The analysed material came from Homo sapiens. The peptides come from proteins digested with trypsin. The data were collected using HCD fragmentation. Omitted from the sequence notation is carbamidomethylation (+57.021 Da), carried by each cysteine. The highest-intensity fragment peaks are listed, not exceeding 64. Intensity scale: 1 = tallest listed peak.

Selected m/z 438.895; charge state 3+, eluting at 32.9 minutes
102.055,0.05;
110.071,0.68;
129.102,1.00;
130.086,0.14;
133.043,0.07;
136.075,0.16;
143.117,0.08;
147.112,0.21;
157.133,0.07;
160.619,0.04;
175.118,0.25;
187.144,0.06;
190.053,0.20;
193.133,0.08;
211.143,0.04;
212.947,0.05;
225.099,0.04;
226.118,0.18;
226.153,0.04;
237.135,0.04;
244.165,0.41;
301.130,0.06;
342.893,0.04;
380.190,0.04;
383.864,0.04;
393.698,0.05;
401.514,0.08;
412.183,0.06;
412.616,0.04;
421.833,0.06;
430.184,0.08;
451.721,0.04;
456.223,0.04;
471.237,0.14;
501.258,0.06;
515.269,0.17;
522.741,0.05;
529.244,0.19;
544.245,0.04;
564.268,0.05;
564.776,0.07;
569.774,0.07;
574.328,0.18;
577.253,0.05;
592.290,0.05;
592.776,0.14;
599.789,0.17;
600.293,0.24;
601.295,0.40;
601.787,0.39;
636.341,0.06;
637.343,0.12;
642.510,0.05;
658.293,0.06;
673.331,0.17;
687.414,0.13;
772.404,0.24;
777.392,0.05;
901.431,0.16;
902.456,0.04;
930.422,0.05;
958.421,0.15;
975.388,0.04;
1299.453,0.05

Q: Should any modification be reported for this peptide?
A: No, nothing to report.

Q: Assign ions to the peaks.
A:
y1 +K: 147.112
y2 +P: 244.165
y5 +EYH: 673.331
y6 +V: 772.404
y7 +E: 901.431
y8++ +K: 515.269
y10++ +GD: 601.295
y1-H2O: 129.102
y1-NH3: 130.086
y2-H2O: 226.153
y9-NH3++: 564.268
y10-H2O++: 592.290
y10-NH3++: 592.776
a2: 143.117
E immonium: 102.055
H immonium: 110.071
Y immonium: 136.075

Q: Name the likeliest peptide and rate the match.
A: IGDKEVEYHPK [0.99]

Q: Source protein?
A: Dynein axonemal heavy chain 17 (DNAH17, Q9UFH2), residues 3514 to 3524.

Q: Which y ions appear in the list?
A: y1, y2, y5, y6, y7, y8 and y10.

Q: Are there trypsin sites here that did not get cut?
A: 1 skipped, after K4.